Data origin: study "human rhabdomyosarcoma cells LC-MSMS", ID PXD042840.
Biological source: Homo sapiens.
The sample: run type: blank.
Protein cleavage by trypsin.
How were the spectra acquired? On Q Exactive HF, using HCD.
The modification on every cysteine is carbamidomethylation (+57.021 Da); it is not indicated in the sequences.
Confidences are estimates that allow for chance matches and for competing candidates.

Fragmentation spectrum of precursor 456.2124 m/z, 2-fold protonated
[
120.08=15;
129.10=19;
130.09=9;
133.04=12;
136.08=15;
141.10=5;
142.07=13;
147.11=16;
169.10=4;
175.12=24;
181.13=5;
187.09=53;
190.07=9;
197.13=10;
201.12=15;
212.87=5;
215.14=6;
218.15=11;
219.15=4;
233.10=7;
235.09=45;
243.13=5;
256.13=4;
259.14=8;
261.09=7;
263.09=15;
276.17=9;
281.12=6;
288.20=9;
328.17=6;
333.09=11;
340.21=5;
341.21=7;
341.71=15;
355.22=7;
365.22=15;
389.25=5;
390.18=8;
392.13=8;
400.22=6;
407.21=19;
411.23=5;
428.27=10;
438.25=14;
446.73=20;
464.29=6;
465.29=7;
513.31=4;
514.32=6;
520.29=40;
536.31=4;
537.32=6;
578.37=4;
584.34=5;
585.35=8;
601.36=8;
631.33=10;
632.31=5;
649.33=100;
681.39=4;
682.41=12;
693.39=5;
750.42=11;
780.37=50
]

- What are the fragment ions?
  175.12 -> y1; 215.14 -> internal EI-CO; 233.10 -> internal MT; 235.09 -> a2; 243.13 -> internal EI; 259.14 -> y2-NH3; 261.09 -> internal ME; 263.09 -> b2; 276.17 -> y2; 390.18 -> y3-NH3; 392.13 -> b3; 407.21 -> y3; 520.29 -> y4; 631.33 -> y5-H2O; 632.31 -> y5-NH3; 649.33 -> y5; 780.37 -> y6

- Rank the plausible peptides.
  MMEIMTR (near certain)